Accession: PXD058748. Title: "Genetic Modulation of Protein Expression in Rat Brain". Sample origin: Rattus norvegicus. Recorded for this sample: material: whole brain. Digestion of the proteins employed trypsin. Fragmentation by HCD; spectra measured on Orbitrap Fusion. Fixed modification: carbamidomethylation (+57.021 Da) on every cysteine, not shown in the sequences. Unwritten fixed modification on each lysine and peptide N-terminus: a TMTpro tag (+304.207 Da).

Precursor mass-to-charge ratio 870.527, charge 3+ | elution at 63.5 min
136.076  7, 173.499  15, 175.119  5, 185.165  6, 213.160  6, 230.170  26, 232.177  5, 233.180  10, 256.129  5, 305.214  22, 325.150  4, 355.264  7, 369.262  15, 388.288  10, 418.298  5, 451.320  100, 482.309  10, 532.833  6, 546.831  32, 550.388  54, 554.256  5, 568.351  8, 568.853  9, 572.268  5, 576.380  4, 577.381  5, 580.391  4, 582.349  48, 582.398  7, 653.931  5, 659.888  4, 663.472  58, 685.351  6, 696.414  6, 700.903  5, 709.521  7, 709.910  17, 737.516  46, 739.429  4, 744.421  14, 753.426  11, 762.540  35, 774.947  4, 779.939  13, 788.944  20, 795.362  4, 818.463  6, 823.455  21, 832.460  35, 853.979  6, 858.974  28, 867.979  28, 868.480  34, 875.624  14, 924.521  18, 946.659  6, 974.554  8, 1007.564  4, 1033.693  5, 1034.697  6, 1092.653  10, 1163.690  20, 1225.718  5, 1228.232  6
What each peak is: 451.32 = y1, 663.47 = y3, 550.39 = y2, 582.35 = b5^2, 737.52 = b1, 762.54 = y4, 832.46 = b11^2, 868.48 = b12^2 M+1, 546.83 = b4^2, 867.98 = b12^2, 858.97 = b12-H2O^2, 305.21 = intact tag, 823.46 = b11-H2O^2, 1163.69 = b5, 788.94 = b10^2, 924.52 = b13^2, 709.91 = b8^2, 369.26 = b1^2, 875.62 = y5, 744.42 = b9-H2O^2, 779.94 = b10-H2O^2, 753.43 = b9^2, 482.31 = b3^2, 1092.65 = b4, 709.52 = a1, 1034.70 = y7 M+1, 185.17 = LV-CO internal, 213.16 = LV internal, 946.66 = y6, 256.13 = PGT internal, 1033.69 = y7, 700.90 = b8-H2O^2
Potential peptides:
#1 KPEEAPGTSASALVLVK (prob. 99%)
Mods: only the fixed ones
Formula: C99[13C]21H204N22[15N]6O34
Bond coverage: 13 of 16
Organism: Rattus norvegicus
Neutral mass: 2608.559 Da
Order not fixed by the main ion series: P2-E3, P6-T8